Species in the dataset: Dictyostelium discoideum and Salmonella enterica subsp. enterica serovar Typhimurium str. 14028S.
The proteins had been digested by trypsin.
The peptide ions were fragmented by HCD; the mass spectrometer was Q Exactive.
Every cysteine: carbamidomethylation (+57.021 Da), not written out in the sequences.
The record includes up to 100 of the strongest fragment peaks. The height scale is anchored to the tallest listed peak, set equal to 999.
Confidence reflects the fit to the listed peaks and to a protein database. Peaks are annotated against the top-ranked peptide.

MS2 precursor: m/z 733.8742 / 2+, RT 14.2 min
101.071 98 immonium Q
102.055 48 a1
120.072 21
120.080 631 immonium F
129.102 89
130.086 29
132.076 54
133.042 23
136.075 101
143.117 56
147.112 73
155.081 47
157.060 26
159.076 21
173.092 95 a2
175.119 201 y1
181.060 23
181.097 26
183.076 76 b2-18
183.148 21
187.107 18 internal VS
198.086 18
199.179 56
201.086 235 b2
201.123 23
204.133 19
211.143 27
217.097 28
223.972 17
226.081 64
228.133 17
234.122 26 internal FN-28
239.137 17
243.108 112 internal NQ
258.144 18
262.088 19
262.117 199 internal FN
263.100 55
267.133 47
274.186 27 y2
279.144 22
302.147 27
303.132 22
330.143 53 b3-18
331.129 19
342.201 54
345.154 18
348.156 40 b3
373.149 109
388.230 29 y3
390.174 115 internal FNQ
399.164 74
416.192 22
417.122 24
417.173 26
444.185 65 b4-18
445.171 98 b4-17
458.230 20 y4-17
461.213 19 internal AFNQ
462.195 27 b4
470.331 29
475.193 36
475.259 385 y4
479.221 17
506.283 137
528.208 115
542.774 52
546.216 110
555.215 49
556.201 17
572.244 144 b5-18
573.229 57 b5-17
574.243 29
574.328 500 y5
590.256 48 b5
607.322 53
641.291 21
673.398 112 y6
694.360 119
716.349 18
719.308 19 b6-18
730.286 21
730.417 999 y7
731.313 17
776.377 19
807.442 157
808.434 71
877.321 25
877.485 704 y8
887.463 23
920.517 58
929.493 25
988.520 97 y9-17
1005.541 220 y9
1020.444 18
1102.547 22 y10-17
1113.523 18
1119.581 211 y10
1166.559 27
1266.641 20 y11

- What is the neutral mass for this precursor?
  A neutral mass of 1465.734 Da follows from (m/z − 1.00728) × 2.

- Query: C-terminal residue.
  R = arginine.

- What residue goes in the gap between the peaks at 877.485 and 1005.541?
  Here the gap is 128.056, a match for glutamine (Q) with its residue mass of 128.059.

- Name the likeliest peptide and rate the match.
  EAFNQFGVVSNVR
Match probability: 99%